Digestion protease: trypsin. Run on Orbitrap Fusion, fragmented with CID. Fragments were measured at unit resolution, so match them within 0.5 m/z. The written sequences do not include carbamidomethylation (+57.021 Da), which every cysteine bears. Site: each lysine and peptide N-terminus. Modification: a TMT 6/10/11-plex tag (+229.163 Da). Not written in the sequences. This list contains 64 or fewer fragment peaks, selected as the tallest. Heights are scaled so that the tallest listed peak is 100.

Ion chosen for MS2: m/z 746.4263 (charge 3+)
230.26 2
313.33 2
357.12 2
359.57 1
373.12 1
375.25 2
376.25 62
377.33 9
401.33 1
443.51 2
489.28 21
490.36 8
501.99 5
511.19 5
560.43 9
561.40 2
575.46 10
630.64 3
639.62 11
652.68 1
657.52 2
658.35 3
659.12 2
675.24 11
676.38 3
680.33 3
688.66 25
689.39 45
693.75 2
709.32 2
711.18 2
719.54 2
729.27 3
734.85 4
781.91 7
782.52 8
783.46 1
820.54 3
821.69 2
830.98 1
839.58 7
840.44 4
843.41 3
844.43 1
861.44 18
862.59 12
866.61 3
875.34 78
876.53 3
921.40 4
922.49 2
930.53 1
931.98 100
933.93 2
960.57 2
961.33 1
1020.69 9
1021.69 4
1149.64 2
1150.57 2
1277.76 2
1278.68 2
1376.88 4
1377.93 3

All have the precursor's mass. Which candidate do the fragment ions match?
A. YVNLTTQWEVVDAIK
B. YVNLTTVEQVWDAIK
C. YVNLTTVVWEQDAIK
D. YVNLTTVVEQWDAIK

B
How many b and y ions does each candidate match? 10 for A, 15 for B, 10 for C and 12 for D.

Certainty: 0.99
Fragment annotation: 931.98: b14++, 875.34: b13++, 376.25: y1+, 688.66: b10++, 489.28: y2+, 861.44: y5+, 862.59: y5+ 13C, 675.24: y4+, 639.62: b9++, 575.46: b8++, 1020.69: b7+, 377.33: y1+ 13C, 560.43: y3+, 490.36: y2+ 13C, 839.58: b12++, 781.91: b11++, 501.99: b7-H2O++, 1021.69: b7+ 13C, 921.40: b6+, 1376.88: b10+, 843.41: y5-H2O+, 658.35: y4-NH3+, 1377.93: b10+ 13C, 676.38: y4+ 13C, 820.54: b5+, 561.40: y3+ 13C, 719.54: b4+, 1277.76: b9+, 1149.64: b8+, 1278.68: b9+ 13C, 821.69: b5+ 13C, 844.43: y5-H2O+ 13C